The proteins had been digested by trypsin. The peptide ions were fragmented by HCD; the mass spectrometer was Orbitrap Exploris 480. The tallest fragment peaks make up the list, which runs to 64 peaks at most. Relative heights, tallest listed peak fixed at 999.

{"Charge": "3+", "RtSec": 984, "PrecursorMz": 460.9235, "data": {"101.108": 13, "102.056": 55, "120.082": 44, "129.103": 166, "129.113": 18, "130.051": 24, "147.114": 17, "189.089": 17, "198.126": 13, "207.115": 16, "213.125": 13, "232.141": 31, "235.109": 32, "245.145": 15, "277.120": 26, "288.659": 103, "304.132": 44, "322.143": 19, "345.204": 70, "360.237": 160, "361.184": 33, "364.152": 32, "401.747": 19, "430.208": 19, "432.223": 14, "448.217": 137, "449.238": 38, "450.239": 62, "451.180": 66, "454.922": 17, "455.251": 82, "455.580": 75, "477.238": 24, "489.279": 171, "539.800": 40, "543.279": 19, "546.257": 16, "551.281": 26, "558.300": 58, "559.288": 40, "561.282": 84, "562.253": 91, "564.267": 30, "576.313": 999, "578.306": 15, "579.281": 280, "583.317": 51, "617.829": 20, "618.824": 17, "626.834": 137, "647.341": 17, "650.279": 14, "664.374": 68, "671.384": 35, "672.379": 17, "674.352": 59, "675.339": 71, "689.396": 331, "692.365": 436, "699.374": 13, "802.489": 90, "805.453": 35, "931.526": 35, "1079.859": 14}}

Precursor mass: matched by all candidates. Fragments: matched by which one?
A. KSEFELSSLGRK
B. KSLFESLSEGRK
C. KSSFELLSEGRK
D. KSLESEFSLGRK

KSSFELLSEGRK (C).

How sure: very strong, 99%
Assignments: 101.108: a1, 102.056: immonium E, 120.082: immonium F, 129.103: y1-H2O, 129.113: immonium R, 147.114: y1, 198.126: b2-H2O, 207.115: int(SF-CO), 235.109: int(SF), 245.145: y4^2+, 277.120: int(FE), 288.659: y5^2+, 304.132: int(SSF-H2O), 322.143: int(SSF), 345.204: y6^2+, 360.237: y3, 364.152: int(SFE), 401.747: y7^2+, 430.208: int(SEGR), 432.223: b4-H2O, 450.239: b4, 454.922: precursor-H2O^3+, 455.251: precursor-NH3^3+, 477.238: int(SFEL), 489.279: y4, 539.800: y9^2+, 558.300: y5-H2O, 559.288: y5-NH3, 562.253: b5-NH3, 576.313: y5, 579.281: b5, 583.317: y10^2+, 617.829: b11^2+, 626.834: y11^2+, 664.374: a6, 671.384: y6-H2O, 672.379: y6-NH3, 674.352: b6-H2O, 675.339: b6-NH3, 689.396: y6, 692.365: b6, 802.489: y7, 805.453: b7, 931.526: y8